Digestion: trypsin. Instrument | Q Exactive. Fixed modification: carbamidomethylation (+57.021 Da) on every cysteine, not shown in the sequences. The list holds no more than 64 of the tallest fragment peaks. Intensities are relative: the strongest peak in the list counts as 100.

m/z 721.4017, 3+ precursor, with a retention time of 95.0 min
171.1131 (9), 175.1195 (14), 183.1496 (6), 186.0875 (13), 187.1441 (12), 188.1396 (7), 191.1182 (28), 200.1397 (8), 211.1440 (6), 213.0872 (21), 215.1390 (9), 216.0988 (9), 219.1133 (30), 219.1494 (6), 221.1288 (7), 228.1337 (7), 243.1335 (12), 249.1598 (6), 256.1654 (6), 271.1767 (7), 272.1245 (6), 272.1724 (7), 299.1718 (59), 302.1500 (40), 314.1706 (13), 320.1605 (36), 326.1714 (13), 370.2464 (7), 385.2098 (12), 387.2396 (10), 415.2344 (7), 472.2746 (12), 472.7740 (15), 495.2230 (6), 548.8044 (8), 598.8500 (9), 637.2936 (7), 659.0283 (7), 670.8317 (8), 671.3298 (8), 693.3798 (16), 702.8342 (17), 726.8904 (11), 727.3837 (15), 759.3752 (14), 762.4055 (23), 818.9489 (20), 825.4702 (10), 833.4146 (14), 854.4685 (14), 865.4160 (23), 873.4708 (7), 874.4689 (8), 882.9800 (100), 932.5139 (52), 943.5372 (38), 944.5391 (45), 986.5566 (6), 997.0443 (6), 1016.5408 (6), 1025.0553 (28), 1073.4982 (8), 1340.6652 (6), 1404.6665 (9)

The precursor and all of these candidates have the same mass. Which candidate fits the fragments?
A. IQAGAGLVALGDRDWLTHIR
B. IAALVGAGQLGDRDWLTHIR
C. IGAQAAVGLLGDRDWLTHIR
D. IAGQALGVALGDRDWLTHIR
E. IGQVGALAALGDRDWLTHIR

The peptide is IGQVGALAALGDRDWLTHIR (E). Matched ions (b and y): 7 for A, 7 for B, 7 for C, 7 for D and 12 for E.

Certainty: 99%
Peaks accounted for: 882.98 is y(16)++, 299.17 is b(3), 932.51 is y(17)++, 1025.06 is y(19)++, 762.41 is b(15)++, 818.95 is b(16)++, 854.47 is y(15)++, 175.12 is y(1), 726.89 is y(12)++, 825.47 is y(6), 171.11 is b(2), 548.80 is y(8)++, 874.47 is y(16)-NH3++, 271.18 is a(3), 228.13 is internal VGA, 256.17 is internal ALA, 1016.54 is y(19)-NH3++